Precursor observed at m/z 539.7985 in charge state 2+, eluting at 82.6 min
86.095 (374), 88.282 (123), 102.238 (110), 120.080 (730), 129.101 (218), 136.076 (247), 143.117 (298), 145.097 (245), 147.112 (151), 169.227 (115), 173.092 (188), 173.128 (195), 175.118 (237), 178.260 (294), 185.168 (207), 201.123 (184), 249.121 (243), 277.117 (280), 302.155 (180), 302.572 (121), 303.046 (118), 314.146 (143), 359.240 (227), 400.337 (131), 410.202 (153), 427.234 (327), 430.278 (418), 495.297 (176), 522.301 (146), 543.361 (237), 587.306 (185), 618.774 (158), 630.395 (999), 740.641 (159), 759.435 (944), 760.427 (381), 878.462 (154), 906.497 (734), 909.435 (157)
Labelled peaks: 86.095: imm L/I, 120.080: imm F, 145.097: a2, 173.092: b2, 173.128: internal SL-CO, 175.118: y1, 201.123: internal SL, 249.121: internal TF, 277.117: internal FE, 359.240: y3, 430.278: y4, 543.361: y5, 630.395: y6, 759.435: y7, 906.497: y8
Rank 1: ATFESLAIAR
Match confidence: 99%
Calculated mass: 1077.5819 Da
Precursor mass error: +0.5 ppm
Share of listed intensity explained: 58%
Bonds covered: 7 of 9
Precursor neutral mass: 1077.582 Da
Order not shown by the fragments: A1-T2, I8-A9

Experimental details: The proteins were cleaved with trypsin. The spectra were recorded with HCD fragmentation.